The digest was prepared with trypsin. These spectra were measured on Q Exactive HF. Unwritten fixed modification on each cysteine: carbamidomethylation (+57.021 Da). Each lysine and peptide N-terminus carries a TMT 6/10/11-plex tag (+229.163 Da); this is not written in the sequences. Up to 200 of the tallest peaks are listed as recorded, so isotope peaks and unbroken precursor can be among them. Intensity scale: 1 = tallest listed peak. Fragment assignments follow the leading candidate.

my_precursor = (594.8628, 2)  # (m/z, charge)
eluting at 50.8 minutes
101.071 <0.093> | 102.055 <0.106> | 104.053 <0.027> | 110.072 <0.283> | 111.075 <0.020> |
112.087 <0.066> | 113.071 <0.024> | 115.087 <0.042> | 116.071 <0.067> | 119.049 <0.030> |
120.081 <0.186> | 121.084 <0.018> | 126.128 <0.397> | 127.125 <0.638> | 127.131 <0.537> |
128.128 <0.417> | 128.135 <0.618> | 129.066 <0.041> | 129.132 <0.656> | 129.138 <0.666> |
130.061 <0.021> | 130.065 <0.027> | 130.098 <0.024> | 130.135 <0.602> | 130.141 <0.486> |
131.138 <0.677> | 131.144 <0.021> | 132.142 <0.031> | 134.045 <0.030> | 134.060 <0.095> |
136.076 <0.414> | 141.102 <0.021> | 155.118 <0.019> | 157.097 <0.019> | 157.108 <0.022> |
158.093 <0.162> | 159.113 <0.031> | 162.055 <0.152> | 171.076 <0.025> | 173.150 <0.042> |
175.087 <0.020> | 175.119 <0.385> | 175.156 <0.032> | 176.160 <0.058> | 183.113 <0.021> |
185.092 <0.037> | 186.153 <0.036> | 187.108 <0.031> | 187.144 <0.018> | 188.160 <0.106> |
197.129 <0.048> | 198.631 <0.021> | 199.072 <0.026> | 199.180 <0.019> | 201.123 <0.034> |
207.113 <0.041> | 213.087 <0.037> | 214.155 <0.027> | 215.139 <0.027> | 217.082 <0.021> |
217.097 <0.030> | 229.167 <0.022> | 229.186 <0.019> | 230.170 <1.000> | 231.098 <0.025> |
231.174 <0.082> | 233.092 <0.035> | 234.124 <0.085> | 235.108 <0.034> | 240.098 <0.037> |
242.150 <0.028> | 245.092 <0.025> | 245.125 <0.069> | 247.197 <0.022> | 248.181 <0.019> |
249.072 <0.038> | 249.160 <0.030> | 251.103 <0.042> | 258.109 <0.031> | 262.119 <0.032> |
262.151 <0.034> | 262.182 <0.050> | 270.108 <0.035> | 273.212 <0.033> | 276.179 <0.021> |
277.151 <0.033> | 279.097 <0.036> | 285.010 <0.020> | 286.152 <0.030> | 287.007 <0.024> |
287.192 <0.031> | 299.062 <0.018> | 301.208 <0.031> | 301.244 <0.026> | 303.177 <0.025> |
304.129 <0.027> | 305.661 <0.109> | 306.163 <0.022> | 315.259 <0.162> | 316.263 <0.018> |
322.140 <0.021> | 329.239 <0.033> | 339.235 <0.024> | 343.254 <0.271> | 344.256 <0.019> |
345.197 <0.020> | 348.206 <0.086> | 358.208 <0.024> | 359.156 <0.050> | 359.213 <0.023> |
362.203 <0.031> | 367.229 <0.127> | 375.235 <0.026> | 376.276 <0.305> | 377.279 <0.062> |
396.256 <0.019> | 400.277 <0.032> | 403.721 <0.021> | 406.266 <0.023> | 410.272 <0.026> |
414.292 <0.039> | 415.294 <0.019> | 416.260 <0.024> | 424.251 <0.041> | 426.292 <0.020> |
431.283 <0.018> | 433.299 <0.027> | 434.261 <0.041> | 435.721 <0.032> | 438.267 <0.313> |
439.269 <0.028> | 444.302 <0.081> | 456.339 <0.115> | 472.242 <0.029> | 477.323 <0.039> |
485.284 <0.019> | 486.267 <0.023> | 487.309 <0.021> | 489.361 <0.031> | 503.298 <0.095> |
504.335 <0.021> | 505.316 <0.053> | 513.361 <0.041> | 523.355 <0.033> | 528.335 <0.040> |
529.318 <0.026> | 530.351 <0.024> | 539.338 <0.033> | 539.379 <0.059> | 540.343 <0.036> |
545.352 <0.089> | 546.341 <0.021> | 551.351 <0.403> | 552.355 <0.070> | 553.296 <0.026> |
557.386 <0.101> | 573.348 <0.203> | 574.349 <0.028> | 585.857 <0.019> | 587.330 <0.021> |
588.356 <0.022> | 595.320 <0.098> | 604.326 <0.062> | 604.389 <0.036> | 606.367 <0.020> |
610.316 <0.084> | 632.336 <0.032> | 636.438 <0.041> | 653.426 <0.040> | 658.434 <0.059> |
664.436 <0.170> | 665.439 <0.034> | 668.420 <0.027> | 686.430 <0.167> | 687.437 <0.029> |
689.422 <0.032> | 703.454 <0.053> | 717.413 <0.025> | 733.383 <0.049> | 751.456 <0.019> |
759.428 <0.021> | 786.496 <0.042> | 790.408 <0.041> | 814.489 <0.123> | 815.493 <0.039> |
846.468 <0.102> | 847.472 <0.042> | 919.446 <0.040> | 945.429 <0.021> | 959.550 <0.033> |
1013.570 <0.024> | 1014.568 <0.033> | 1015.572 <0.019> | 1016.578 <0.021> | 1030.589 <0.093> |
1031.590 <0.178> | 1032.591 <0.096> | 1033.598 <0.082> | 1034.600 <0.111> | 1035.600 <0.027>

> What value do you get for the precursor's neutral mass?
Subtract 1.00728 from the m/z and multiply the result by 2: 1187.711 Da.

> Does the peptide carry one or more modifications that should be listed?
Nope.

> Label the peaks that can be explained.
230.170: tag ion, 131.138: tag reporter, 129.138: tag reporter, 129.132: tag reporter, 127.125: tag reporter, 128.135: tag reporter, 130.135: tag reporter, 127.131: tag reporter, 130.141: tag reporter, 128.128: tag reporter, 126.128: tag reporter, 175.119: y1+, 343.254: b1+, 686.430: b4+, 158.093: y1-NH3+, 315.259: a1+, 814.489: b5+, 456.339: b2+, 102.055: E immonium, 846.468: y7+, 557.386: b3+, 503.298: y4+, 101.071: Q immonium, 231.174: tag ion M+1, 245.125: y2-NH3+, 112.087: R-NH3 immonium, 539.379: b3-H2O+, 658.434: a4+, 359.156: int TEQ, 733.383: y6+, 786.496: a5+, 847.472: y7+ M+1, 815.493: b5+ M+1, 262.151: y2+, 632.336: y5+, 132.142: tag reporter M+1, 472.242: int LTEQ, 687.437: b4+ M+1, 668.420: b4-H2O+, 375.235: y3+, 358.208: y3-NH3+, 486.267: y4-NH3+, 157.108: y1-H2O+, 131.144: tag reporter, 344.256: b1+ M+1, 485.284: y4-H2O+, 585.857: precursor-H2O++, 316.263: a1+ M+1

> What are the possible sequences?
LLTEQLSR
Probability correct: 0.99
Likely interfering peptide: GHEGIM[Oxidation]YFVEK (3+, m/z 595.32): 376.276: y1+, 424.251: b2+, 505.316: y2+, 553.296: b3+, 604.389: y3+, 610.316: b4+, 751.456: y4+